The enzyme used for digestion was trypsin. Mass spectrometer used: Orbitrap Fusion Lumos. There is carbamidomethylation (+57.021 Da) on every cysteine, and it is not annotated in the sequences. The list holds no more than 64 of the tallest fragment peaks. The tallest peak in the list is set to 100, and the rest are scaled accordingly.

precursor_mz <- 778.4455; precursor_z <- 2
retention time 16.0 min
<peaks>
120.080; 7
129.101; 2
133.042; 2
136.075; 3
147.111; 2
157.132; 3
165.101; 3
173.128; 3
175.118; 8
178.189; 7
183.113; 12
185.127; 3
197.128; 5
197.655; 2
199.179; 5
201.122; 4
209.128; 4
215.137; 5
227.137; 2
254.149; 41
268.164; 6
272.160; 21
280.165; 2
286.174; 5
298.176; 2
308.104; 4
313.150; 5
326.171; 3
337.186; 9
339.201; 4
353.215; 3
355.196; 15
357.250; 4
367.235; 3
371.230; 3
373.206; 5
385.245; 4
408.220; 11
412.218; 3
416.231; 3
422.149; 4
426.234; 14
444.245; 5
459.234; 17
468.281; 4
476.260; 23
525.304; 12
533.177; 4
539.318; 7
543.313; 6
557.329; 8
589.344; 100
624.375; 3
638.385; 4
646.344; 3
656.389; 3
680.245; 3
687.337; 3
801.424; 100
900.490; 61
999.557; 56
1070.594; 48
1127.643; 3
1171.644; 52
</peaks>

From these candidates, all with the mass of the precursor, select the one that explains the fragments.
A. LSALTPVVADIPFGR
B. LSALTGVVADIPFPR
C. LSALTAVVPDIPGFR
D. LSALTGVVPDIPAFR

Selected: C, LSALTAVVPDIPGFR.

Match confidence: 99%
Ion assignments: 120.080 (Imm-F); 157.132 (int. AL-CO); 173.128 (a2); 175.118 (y1); 183.113 (b2-H2O); 185.127 (int. AL); 197.128 (int. VP); 201.122 (b2); 215.137 (int. LT); 254.149 (b3-H2O); 268.164 (int. IPG); 272.160 (b3); 286.174 (int. ALT); 326.171 (int. PDI); 357.250 (a4); 367.235 (b4-H2O); 371.230 (int. TAVV); 373.206 (int. SALT); 385.245 (b4); 459.234 (y4-NH3); 468.281 (b5-H2O); 476.260 (y4); 539.318 (b6-H2O); 557.329 (b6); 589.344 (y5); 638.385 (b7-H2O); 656.389 (b7); 687.337 (y6-NH3); 801.424 (y7); 900.490 (y8); 999.557 (y9); 1070.594 (y10); 1171.644 (y11)